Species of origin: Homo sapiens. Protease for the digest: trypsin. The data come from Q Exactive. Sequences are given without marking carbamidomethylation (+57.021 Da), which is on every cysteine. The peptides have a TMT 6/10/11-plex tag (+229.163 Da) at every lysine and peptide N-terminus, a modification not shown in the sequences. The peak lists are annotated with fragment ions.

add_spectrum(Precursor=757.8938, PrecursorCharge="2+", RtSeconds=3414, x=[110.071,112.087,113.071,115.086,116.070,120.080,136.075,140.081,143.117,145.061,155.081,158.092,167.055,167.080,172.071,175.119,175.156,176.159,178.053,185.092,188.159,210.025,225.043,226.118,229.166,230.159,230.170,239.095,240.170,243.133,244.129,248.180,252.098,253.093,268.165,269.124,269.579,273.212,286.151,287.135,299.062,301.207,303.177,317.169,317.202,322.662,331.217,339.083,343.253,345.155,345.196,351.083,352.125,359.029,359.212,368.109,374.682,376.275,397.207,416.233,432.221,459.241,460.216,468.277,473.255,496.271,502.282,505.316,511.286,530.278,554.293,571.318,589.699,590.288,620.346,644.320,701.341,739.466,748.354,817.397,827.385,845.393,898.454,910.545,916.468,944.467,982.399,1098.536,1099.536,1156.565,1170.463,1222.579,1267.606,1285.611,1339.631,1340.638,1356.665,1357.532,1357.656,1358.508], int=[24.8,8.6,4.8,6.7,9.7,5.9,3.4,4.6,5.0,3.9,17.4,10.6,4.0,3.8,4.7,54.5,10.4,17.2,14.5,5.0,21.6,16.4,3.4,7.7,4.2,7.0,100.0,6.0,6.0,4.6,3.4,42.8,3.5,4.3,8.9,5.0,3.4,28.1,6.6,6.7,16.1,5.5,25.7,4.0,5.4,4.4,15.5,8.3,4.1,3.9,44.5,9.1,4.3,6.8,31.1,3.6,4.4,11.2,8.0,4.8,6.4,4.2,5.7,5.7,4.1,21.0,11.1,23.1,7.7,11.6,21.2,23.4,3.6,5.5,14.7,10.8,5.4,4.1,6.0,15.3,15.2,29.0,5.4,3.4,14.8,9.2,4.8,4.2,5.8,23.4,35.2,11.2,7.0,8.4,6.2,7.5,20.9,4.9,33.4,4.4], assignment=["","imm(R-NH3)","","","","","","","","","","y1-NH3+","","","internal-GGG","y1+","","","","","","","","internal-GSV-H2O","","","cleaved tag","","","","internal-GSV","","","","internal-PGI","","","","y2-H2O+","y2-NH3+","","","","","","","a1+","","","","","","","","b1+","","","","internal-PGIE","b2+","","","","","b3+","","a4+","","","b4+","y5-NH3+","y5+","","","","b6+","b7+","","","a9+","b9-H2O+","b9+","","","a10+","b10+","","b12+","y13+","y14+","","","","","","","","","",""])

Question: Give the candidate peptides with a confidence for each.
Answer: Q[Deamidated]GGGGGGGSVPGIER - 0.99

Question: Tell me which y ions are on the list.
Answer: y1, y5, y13 and y14.

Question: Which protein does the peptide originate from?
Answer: Heterogeneous nuclear ribonucleoprotein M (HNRNPM, P52272), residues 389 to 403.